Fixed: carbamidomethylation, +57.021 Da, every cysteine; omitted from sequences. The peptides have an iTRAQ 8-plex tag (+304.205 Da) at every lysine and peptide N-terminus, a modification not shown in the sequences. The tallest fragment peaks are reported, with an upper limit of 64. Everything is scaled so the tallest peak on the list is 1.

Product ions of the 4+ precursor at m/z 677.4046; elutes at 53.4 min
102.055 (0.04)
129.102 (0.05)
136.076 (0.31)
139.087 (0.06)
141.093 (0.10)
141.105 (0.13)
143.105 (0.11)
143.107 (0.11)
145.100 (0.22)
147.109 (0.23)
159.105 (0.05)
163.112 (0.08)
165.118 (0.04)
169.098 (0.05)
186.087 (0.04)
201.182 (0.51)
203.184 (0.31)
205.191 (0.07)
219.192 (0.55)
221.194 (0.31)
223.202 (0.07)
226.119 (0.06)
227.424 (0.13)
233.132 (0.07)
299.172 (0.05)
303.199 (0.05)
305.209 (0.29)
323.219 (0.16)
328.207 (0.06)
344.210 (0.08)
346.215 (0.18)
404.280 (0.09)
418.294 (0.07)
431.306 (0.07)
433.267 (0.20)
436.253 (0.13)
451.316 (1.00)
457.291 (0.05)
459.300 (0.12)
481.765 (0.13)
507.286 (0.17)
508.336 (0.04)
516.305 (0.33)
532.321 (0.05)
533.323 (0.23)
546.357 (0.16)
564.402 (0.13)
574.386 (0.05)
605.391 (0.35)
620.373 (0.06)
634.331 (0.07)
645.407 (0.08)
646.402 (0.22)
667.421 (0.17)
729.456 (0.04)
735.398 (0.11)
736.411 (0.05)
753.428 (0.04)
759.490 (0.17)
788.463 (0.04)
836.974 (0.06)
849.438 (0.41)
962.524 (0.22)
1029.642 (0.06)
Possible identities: {"MALDNLLANLPQAKPGK": "99%"}
Mods: only the fixed ones
Bonds covered: 10 of 16
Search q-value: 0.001
Measured neutral mass: 2705.589 Da
Order taken from the database: L7-L10, P11-K14
Peak identities:
451.316,y1
849.438,b5
605.391,y3
962.524,b6
507.286,b2
667.421,y7++
546.357,y5-NH3++
436.253,b1
735.398,b4
620.373,b3
299.172,LAN internal
303.199,y3++
508.336,y2
729.456,PQAK internal

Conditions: Material from Capra hircus was analysed. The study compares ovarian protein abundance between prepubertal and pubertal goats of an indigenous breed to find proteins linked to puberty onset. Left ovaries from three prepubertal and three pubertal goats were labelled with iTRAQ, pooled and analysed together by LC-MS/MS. Recorded for this sample: strain: Anhui white goat; material: ovary; itraq mix: prepubertal and pubertal ovaries. The sample was digested using trypsin. What were the spectra measured on? Q Exactive HF.